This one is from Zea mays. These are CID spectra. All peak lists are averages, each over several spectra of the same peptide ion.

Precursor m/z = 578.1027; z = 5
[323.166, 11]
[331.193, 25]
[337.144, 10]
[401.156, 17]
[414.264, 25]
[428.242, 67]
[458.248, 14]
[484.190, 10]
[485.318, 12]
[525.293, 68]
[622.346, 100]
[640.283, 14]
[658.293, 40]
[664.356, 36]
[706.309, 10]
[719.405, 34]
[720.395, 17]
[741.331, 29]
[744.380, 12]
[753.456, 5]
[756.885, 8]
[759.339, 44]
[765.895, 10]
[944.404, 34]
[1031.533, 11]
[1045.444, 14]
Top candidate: EKPSTDTPTSSLLQNQKPSQPPPPPSK [highly likely]
Modifications: none
Chemical formula: C125H204N34O44
Calculated monoisotopic mass: 2885.4771 Da
Explained intensity: 69%
Bond coverage: 8 of 26
Explained peaks:
QPP internal 323.166
y(3) 331.193
PSTD internal 401.156
y(4) 428.242
y(5) 525.293
y(6) 622.346
b(6)-H2O 640.283
b(6) 658.293
y(7) 719.405
b(7)-H2O 741.331
y(14)-NH3²⁺ 756.885
b(7) 759.339
y(10) 1031.533